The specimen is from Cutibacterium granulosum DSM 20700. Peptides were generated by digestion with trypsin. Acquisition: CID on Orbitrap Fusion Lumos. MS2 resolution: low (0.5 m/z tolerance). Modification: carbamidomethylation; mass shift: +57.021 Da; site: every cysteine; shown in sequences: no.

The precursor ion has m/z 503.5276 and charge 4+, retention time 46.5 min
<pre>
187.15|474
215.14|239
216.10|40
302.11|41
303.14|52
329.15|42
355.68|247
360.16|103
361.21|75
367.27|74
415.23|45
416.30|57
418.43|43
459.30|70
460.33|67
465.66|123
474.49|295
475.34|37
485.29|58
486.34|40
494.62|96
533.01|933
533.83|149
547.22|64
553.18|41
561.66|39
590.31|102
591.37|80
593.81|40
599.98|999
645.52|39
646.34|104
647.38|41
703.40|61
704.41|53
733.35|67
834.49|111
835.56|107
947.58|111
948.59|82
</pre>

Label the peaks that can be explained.
733.35: y7; 367.27: y7 2+; 533.01: y10 2+ +PSF; 355.68: y10 3+; 646.34: y12 2+ +LL; 599.98: y17 3+; 215.14: b2 +TI; 416.30: b4 +NS; 553.18: b5 +H; 834.49: b8 +PAL; 947.58: b9 +L; 474.49: b9 2+; 703.40: b7-H2O; 187.15: a2; 465.66: b9-H2O 2+ or b9-NH3 2+; 948.59: b9 isotope

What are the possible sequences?
TINSHPALLPSFPGIHGPR
Confidence: 99%
Could also be: nothing close

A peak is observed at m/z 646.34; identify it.
m/z 646.34 represents y12 2+, namely the last 12 residues (LLPSFPGIHGPR), charge 2+.

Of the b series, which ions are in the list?
b2, b4, b5, b8 and b9.

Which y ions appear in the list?
y7, y10, y12 and y17.

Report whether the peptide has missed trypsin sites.
Zero.